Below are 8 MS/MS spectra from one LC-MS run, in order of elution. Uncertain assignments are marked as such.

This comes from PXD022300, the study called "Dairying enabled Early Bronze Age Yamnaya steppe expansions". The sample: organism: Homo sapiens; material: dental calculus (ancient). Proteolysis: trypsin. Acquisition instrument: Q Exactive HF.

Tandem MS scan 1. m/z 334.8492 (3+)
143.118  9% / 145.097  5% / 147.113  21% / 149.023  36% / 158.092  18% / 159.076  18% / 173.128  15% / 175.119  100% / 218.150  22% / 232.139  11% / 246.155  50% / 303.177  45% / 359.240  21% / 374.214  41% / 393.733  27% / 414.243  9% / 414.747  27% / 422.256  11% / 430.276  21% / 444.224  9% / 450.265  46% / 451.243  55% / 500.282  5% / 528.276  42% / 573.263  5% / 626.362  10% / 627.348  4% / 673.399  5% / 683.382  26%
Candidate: TDRAEALAR [98%]
Chemical formula: C40H71N15O15
Monoisotopic mass: 1001.5254 Da
Precursor mass error: +0.4 ppm
Matched intensity: 43%
Bonds covered: 7 of 8
Explained peaks: {"175.119": "y1", "246.155": "y2", "359.240": "y3", "430.276": "y4", "393.733": "y7++", "451.243": "y8++", "444.224": "b4", "573.263": "b5", "158.092": "y1-NH3"}

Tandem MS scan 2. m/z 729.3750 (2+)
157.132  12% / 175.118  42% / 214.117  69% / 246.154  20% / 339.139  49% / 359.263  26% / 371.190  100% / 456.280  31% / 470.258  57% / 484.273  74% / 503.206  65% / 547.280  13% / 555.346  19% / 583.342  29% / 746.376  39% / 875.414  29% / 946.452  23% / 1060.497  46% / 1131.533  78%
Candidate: AAAIANAEAQAETAR [99%]
Chemical formula: C59H100N20O23
Monoisotopic mass: 1456.7270 Da
Precursor mass error: +5.8 ppm
Matched intensity: 44%
Bonds covered: 9 of 14
Explained peaks: {"175.118": "y1", "246.154": "y2", "547.280": "y5", "746.376": "y7", "875.414": "y8", "946.452": "y9", "1060.497": "y10", "1131.533": "y11", "214.117": "b3"}

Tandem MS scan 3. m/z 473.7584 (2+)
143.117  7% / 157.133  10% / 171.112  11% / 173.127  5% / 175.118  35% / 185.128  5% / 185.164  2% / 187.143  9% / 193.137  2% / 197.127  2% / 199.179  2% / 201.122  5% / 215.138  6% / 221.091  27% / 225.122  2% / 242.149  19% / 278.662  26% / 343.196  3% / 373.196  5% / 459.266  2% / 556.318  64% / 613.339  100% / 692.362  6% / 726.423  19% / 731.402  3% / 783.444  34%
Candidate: YGLGPGQVR [95%]
Chemical formula: C42H67N13O12
Monoisotopic mass: 945.5032 Da
Precursor mass error: -1.0 ppm
Matched intensity: 79%
Bonds covered: 6 of 8
Explained peaks: {"175.118": "y1", "459.266": "y4", "556.318": "y5", "278.662": "y5++", "613.339": "y6", "726.423": "y7", "783.444": "y8", "221.091": "b2", "143.117": "internal GL-CO", "171.112": "internal GL"}

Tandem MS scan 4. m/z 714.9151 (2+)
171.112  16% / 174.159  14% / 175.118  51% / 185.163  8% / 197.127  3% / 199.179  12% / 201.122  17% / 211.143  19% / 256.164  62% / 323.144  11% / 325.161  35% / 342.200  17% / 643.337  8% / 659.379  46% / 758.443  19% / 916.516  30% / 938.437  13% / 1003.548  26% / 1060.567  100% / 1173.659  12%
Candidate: VGVLGSGTVGTQVVR [98%]
Chemical formula: C61H109N19O20
Monoisotopic mass: 1427.8096 Da
Precursor mass error: +4.2 ppm
Matched intensity: 73%
Bonds covered: 7 of 14
Explained peaks: {"175.118": "y1", "659.379": "y6", "758.443": "y7", "916.516": "y9", "1003.548": "y10", "1060.567": "y11", "1173.659": "y12", "256.164": "b3", "171.112": "internal LG", "201.122": "internal TV"}

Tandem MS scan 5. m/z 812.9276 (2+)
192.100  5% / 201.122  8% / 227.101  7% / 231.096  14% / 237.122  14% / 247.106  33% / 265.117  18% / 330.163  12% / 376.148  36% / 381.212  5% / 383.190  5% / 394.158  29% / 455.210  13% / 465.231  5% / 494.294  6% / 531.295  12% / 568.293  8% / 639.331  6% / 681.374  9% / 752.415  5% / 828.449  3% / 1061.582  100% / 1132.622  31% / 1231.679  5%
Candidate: YTEVAPEVEIIAYK [90%]
Chemical formula: C76H117N15O24
Monoisotopic mass: 1623.8396 Da
Precursor mass error: +0.7 ppm
Matched intensity: 91%
Bonds covered: 6 of 13
Explained peaks: {"381.212": "y3", "494.294": "y4", "1061.582": "y9", "531.295": "y9++", "1132.622": "y10", "1231.679": "y11", "265.117": "b2", "394.158": "b3", "247.106": "b2-H2O", "376.148": "b3-H2O", "237.122": "a2", "227.101": "internal PE", "231.096": "internal TE", "330.163": "internal TEV", "455.210": "internal PEVE", "568.293": "internal PEVEI", "681.374": "internal PEVEII"}

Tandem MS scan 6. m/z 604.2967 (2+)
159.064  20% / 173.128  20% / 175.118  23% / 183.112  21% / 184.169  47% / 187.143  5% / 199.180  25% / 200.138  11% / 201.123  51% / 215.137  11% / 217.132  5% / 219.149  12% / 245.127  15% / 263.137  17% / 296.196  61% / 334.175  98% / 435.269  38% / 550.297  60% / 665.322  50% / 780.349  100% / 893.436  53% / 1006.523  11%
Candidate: no confident match

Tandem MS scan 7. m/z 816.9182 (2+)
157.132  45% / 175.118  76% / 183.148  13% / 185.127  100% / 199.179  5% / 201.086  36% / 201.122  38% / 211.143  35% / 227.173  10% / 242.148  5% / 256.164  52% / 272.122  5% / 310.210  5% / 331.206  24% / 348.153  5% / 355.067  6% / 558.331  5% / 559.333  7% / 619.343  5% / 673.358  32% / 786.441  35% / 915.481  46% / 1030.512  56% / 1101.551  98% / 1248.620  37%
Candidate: unidentified

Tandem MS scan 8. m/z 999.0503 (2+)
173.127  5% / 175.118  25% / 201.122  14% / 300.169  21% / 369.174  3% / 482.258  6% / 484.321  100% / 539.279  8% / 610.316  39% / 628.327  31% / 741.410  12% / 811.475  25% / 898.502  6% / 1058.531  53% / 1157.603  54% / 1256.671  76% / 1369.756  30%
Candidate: SLLDAGAIVVC[Carbamidomethyl]SGGGGVPVIR [90%]
Chemical formula: C86H149N25O27S
Monoisotopic mass: 1996.0775 Da
Precursor mass error: +4.3 ppm
Matched intensity: 95%
Bonds covered: 9 of 20
Explained peaks: {"175.118": "y1", "484.321": "y4", "811.475": "y9", "898.502": "y10", "1058.531": "y11", "1157.603": "y12", "1256.671": "y13", "1369.756": "y14", "201.122": "b2", "628.327": "b7", "741.410": "b8", "482.258": "b5-H2O", "539.279": "b6-H2O", "610.316": "b7-H2O", "173.127": "a2"}